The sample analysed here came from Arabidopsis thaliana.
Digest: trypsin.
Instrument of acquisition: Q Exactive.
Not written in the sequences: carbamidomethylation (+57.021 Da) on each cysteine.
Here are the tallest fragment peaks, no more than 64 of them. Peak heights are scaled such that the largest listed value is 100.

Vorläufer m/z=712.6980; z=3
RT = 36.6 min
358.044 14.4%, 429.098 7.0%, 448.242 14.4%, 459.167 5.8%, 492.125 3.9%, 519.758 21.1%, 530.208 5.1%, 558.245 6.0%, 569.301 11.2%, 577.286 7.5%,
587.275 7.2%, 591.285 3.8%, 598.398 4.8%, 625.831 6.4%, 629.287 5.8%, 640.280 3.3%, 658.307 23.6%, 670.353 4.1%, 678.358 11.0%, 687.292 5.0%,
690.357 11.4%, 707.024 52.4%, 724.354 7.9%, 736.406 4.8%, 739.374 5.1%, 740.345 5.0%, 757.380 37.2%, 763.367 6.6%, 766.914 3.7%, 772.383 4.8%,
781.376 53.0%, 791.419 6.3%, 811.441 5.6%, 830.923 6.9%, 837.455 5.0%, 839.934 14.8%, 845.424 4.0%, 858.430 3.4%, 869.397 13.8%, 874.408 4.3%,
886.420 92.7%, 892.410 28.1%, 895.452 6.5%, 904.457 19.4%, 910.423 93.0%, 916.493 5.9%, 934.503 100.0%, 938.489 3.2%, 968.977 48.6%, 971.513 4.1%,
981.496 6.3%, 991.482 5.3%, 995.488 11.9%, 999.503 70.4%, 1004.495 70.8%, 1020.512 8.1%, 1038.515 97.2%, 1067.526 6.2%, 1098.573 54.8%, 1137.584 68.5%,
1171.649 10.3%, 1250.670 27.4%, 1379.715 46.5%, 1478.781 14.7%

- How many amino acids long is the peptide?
  A total of 19 residues.

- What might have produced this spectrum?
  #1 KAEEEAVEIVKEGFETAEK, high, 99%

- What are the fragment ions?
  y4 at 448.242; y9^2 at 519.758; y10^2 at 569.301; y5 at 577.286; b5 at 587.275; b6 at 658.307; b12^2 at 678.358; y12^2 at 690.357; prec-17^3 at 707.024; y6 at 724.354; b7-17 at 740.345; b7 at 757.380; y7-18 at 763.367; y7 at 781.376; y15-18^2 at 830.923; y15^2 at 839.934; a8 at 858.430; b8-17 at 869.397; b8 at 886.420; y8-18 at 892.410; b16^2 at 895.452; y16^2 at 904.457; y8 at 910.423; y17^2 at 968.977; a9 at 971.513; b9-18 at 981.496; b18^2 at 995.488; b9 at 999.503; y18^2 at 1004.495; y9-18 at 1020.512; y9 at 1038.515; b10 at 1098.573; y10 at 1137.584; y11 at 1250.670; y12 at 1379.715; y13 at 1478.781

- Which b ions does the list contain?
  b5, b6, b7, b8, b9, b10, b12, b16 and b18.